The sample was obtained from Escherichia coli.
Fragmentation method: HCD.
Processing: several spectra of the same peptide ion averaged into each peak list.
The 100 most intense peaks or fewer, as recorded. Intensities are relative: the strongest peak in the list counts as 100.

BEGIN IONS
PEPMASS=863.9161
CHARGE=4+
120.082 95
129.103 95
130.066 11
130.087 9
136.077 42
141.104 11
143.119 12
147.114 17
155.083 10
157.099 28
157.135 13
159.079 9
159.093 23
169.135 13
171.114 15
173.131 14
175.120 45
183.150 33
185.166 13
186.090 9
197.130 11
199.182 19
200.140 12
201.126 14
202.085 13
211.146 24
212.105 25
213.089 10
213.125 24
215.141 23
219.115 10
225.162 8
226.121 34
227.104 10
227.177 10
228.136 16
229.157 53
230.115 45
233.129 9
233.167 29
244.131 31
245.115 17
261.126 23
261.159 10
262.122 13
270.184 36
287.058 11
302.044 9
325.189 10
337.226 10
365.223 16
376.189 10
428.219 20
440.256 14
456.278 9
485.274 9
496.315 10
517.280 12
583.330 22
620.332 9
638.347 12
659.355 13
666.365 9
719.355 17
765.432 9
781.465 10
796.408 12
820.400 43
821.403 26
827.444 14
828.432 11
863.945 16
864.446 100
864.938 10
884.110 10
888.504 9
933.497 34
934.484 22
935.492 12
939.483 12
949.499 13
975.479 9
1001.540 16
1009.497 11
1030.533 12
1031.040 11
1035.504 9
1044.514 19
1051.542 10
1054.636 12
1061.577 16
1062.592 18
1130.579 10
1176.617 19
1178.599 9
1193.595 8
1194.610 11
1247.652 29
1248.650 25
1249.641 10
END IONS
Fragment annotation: imm F (120.082), a2 (129.103), b2 (157.099), y1 (175.120), b3 (270.184), y5 (517.280), y7 (719.355), y23+++ (796.408), y8 (820.400), y8 M+1 (821.403), y9 (933.497), y20++ (1051.542), y10 (1061.577), y10 M+1 (1062.592), y11 (1176.617), y12 (1247.652), y12 M+1 (1248.650), y12 M+2 (1249.641)
Shortlist:
1. GVLFNSGEFN[Deamidated]GLDHEAAFN[Deamidated]AIADKLTAMGVGER [possible]
2. GVLFN[Deamidated]SGEFN[Deamidated]GLDHEAAFNAIADKLTAMGVGER [unlikely]
From protein: Leucine--tRNA ligase (leuS, P07813)
Protein positions: 379-411
Taxon: Escherichia coli